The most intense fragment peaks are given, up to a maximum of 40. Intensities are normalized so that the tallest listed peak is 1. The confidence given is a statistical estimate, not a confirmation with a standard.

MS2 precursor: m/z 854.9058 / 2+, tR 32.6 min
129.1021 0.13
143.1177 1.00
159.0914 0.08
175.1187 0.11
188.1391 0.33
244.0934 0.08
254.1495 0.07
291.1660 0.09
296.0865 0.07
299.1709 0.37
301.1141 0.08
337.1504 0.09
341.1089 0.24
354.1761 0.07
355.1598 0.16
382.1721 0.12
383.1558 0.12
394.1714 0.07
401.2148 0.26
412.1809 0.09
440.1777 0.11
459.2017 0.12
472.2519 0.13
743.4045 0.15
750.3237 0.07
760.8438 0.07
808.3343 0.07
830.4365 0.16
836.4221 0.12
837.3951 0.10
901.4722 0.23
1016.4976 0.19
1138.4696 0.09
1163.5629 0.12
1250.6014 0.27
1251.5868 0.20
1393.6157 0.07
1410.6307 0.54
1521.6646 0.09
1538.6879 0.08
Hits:
  [Carbamidomethyl]-IQC[Carbamidomethyl]SFDASGTLAPER: likely
Peak assignments:
* 143.1177 = a1
* 1410.6307 = y13
* 299.1709 = b2
* 1250.6014 = y12
* 401.2148 = y3
* 901.4722 = y9
* 1016.4976 = y10
* 830.4365 = y8
* 743.4045 = y7
* 472.2519 = y4
* 1163.5629 = y11
* 459.2017 = b3
* 175.1187 = y1
* 1521.6646 = y14-NH3
* 1538.6879 = y14
* 760.8438 = y14-H2O 2+
* 808.3343 = b6
* 1393.6157 = y13-NH3

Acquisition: Digest: trypsin. Peptides were fragmented with HCD and the spectra were recorded on Q Exactive.